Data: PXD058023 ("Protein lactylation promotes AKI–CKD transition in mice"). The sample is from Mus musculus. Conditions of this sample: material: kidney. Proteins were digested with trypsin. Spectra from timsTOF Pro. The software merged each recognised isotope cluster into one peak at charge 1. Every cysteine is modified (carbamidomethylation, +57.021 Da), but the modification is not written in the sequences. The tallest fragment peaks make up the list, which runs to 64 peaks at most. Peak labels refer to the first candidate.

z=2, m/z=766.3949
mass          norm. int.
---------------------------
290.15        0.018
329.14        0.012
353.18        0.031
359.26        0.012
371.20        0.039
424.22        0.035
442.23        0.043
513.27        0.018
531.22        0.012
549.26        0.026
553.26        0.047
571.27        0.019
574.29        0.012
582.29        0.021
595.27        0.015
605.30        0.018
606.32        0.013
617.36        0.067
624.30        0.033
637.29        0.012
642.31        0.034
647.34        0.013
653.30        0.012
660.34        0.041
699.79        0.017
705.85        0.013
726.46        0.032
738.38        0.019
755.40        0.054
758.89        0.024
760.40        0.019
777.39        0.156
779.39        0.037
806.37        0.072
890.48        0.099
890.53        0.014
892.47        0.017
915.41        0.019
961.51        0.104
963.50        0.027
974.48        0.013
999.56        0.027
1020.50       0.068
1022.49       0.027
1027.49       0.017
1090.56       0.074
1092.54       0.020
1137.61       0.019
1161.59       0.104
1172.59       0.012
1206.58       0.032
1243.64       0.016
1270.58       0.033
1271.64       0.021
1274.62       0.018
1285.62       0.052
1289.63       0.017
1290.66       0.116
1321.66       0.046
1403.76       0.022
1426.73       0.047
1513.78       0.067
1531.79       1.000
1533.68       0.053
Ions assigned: 290.15 = y2 | 617.36 = y4 | 777.39 = y5 | 890.48 = y6 | 961.51 = y7 | 1090.56 = y8 | 1161.59 = y9 | 1289.63 = y10 | 371.20 = b3 | 442.23 = b4 | 571.27 = b5 | 642.31 = b6 | 755.40 = b7 | 915.41 = b8 | 1271.64 = y10-18 | 353.18 = b3-18 | 424.22 = b4-18 | 553.26 = b5-18 | 624.30 = b6-18 | 329.14 = internal-QAE
Best match: ELQAEALCK[hydroxyisobutyryl]LDR
Chance of being right: 90%
Elemental formula: C64H110N18O23S
Calculated monoisotopic mass: 1530.7712 Da
Mass error: +2.6 ppm
Explained intensity: 32%
Backbone bonds with an ion: 8 of 11
Species: Mus musculus